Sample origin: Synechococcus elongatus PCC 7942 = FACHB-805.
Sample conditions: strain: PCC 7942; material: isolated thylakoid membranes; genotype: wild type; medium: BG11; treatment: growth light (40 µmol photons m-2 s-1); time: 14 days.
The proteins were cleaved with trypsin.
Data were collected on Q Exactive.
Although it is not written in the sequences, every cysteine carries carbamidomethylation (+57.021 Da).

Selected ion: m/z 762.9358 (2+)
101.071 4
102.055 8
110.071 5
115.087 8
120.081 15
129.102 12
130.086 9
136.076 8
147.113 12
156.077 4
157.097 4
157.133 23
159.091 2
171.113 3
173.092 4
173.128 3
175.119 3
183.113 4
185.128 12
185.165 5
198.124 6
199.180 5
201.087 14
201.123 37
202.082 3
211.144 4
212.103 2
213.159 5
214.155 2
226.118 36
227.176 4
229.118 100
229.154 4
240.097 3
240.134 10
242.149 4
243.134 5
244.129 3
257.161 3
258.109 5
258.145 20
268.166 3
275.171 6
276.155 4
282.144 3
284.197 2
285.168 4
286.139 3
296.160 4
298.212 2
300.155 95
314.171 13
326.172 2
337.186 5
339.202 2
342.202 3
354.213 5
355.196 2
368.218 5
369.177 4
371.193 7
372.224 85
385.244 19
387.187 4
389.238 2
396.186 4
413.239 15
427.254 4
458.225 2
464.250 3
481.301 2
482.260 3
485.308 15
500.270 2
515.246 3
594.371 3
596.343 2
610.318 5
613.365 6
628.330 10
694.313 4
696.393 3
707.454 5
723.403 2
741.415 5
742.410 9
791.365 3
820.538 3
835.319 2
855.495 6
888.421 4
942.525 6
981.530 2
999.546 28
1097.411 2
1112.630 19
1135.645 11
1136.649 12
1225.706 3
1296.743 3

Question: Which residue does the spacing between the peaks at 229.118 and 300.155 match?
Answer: Gap of 71.037 observed, consistent with residue mass 71.037 for alanine (A).

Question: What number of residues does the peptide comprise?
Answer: The peptide has 14 residues.

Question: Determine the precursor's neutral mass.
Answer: The expression (m/z − 1.00728) × 2 evaluates to 1523.857 Da.

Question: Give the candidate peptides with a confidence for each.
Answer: VEAILGSLEQLPQK
Assignment confidence: 0.99

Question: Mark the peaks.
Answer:
147.113: y1 +K
275.171: y2 +Q
372.224: y3 +P
485.308: y4 +L
613.365: y5 +Q
742.410: y6 +E
855.495: y7 +L
942.525: y8 +S
999.546: y9 +G
1112.630: y10 +L
1225.706: y11 +I
1296.743: y12 +A
229.118: b2 +VE
300.155: b3 +A
413.239: b4 +I
129.102: y1-H2O
130.086: y1-NH3
257.161: y2-H2O
258.145: y2-NH3
354.213: y3-H2O
355.196: y3-NH3
596.343: y5-NH3
981.530: y9-H2O
282.144: b3-H2O
1135.645: b11-H2O
201.123: a2
385.244: a4
157.133: int(AI-CO)
171.113: int(LG)
173.092: int(EA-CO)
185.128: int(AI)
198.124: int(PQ-CO)
199.180: int(IL-CO)
201.087: int(EA)
211.144: int(LP)
214.155: int(QL-CO)
226.118: int(PQ)
227.176: int(IL)
240.097: int(EQ-H2O)
242.149: int(QL)
243.134: int(LE)
258.109: int(EQ)
284.197: int(ILG)
296.160: int(EAI-H2O)
298.212: int(AIL)
314.171: int(EAI)
339.202: int(QLP)
371.193: int(LEQ)
387.187: int(GSLE)
427.254: int(EAIL)
458.225: int(SLEQ)
101.071: Q immonium
102.055: E immonium
1136.649: b11-H2O 13C